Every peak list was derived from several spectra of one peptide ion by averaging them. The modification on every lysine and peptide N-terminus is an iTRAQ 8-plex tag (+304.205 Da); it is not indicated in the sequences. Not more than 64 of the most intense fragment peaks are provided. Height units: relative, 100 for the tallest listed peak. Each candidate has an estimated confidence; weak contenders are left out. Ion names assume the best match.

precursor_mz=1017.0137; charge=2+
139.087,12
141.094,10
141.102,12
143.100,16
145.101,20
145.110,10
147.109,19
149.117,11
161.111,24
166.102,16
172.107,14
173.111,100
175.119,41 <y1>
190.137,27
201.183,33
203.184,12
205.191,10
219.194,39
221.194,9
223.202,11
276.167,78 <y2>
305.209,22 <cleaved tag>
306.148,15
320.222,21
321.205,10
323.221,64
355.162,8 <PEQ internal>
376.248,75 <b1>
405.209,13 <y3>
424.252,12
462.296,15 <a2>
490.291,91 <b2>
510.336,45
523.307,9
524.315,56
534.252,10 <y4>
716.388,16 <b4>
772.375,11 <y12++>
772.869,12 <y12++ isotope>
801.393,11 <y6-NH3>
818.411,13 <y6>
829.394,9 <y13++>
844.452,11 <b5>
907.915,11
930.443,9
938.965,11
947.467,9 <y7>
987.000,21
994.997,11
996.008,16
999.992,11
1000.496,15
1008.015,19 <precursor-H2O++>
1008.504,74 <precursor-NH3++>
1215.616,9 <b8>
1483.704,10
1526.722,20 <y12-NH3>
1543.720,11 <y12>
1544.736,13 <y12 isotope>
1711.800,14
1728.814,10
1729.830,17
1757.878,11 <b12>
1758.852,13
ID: ANPEQLEEQREETR - almost certain
Modifications: only the fixed ones | Elemental formula: C76[13C]7H137N26[15N]O32 | Monoisotopic mass: 2032.0128 Da | Bonds covered: 10 of 13 | Protein: Regulator of ribonuclease activity B (rraB, P0AF90) | Protein's organism: Escherichia coli | Order taken from the database: P3-E4, L6-E7, Q9-R10

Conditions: The sample originates from Escherichia coli. Fragmentation used: HCD.